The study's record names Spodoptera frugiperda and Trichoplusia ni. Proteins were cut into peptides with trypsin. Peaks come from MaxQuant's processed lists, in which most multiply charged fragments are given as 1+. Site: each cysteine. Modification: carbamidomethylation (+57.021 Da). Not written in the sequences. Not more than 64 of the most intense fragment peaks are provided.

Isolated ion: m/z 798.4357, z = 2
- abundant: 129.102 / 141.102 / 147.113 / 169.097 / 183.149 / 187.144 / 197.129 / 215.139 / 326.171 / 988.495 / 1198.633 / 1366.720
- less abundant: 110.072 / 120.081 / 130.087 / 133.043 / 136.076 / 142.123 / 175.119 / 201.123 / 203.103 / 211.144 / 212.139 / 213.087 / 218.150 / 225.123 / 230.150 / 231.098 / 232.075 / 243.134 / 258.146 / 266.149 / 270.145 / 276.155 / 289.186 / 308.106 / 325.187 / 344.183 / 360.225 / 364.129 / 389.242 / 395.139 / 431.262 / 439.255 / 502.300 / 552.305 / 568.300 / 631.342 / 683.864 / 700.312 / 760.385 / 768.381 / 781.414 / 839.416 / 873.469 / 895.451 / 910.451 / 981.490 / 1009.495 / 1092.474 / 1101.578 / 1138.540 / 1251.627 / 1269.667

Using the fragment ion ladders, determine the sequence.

The precursor has m/z 798.4357 and charge 2+, which gives a neutral mass of 1594.857 Da.

y ladder, read from the C-terminal end, beginning with water plus a proton (19.018):
y1 147.113: +128.095 = K
y2 218.150: +71.037 = A
y3 289.186: +71.036 = A
y4 360.225: +71.039 = A
y5 431.262: +71.037 = A
y6 502.300: +71.038 = A
y7 631.342: +129.042 = E
y8 760.385: +129.043 = E
y9 873.469: +113.084 = L/I
y10 988.495: +115.026 = D
y11 1101.578: +113.083 = L/I
y12 1198.633: +97.055 = P
y13 1269.667: +71.034 = A
y14 1366.720: +97.053 = P
Going from the last y ion to the whole peptide (MH+): 229.14 = perhaps K + T (order unknown)

Reading, N- to C-terminus: [229.14 Da]PAPLDLEEAAAAAK (unresolved stretches are given as masses). Leu and Ile weigh the same, so both are written L.

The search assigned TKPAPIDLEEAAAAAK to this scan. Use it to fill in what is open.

The gap of 229.14 is TK, calculated 229.143.
The peptide's calculated mass is 1594.857 Da.

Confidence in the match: very strong
Annotation: 129.102 [y1-H2O], 130.087 [y1-NH3], 147.113 [y1], 201.123 [y2-NH3], 212.139 [b2-H2O], 218.150 [y2], 230.150 [b2], 266.149 [internal PAP], 289.186 [y3], 326.171 [internal PID], 360.225 [y4], 431.262 [y5], 439.255 [internal PIDL], 502.300 [y6], 568.300 [internal PIDLE], 631.342 [y7], 683.864 [y14++], 760.385 [y8], 873.469 [y9], 988.495 [y10], 1101.578 [y11], 1198.633 [y12], 1269.667 [y13], 1366.720 [y14]